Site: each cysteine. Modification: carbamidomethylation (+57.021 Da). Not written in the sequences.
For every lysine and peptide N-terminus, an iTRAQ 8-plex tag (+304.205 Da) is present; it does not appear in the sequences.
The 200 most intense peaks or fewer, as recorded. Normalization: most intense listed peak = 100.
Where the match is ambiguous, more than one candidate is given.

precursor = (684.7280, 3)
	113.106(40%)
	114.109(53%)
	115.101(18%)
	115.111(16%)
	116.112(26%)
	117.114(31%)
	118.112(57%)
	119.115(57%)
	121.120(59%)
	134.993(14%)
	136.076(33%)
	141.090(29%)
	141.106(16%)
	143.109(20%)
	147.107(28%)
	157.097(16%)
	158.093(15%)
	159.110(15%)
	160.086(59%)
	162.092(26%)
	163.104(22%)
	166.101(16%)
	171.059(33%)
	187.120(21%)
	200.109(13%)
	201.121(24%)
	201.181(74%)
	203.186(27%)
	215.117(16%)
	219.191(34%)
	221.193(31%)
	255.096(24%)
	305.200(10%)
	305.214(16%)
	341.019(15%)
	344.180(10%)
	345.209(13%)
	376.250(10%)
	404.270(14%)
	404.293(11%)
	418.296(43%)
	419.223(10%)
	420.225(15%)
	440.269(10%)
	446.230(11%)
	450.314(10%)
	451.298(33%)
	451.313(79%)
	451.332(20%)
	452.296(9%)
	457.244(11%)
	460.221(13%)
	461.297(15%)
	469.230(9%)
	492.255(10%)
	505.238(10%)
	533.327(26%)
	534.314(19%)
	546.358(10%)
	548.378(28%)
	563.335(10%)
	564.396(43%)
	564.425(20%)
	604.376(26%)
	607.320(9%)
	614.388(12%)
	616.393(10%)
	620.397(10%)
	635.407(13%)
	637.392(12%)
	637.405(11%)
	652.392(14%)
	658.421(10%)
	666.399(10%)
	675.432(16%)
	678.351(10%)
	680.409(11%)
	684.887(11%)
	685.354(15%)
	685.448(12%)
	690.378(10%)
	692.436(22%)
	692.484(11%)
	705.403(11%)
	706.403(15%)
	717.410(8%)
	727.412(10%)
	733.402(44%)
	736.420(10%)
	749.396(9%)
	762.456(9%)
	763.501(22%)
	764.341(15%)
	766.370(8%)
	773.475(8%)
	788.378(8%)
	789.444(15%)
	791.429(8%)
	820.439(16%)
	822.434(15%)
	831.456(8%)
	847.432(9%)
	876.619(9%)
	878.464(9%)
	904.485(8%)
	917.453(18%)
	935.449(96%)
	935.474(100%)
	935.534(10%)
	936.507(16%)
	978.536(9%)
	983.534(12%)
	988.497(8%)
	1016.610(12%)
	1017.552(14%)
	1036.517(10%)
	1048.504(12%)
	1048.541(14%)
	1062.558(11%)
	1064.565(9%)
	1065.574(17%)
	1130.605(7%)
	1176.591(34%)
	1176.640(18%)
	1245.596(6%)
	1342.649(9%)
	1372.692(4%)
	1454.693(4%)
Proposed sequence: LDAESDLQLAQIK (0.99)
PTMs: only the fixed ones
Elemental formula: C76[13C]14H154N22[15N]2O29
Share of listed intensity explained: 34%
Backbone bonds with an ion: 10 of 12
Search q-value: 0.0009
Protein: Proteasome activator complex subunit 4 (Psme4, Q5SSW2)
Species: Mus musculus
Neutral mass: 2051.162 Da
Order taken from the database: A3-E4, A10-Q11
What each peak is: y1 (451.31) | y2 (564.40) | y4 (763.50) | b1 (418.30) | b2 (533.33) | b4 (733.40) | b5 (820.44) | b6 (935.47) | b7 (1048.54) | b8 (1176.59) | y3-NH3 (675.43) | b6-H2O (917.45) | a4 (705.40) | whole tag (305.21) | reporter ion (113.11) | reporter ion (114.11) | reporter ion (115.10) | reporter ion (115.11) | reporter ion (116.11) | reporter ion (117.11) | reporter ion (118.11) | reporter ion (119.12) | reporter ion (121.12)

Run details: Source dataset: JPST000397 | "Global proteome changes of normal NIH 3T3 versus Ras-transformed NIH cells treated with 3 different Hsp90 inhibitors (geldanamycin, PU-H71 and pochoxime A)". The sample was prepared from Mus musculus. Conditions of this sample: material: cultured fibroblast cells; time: 24 h treatment; medium: DMEM with 10% fetal bovine serum; mixed in run: normal NIH-3T3 and Ras-transformed NIH-3T3 cells treated with vehicle (DMSO), geldanamycin, PU-H71 or pochoxime A. Protein digestion was performed with trypsin. The peptides were measured on TripleTOF 5600.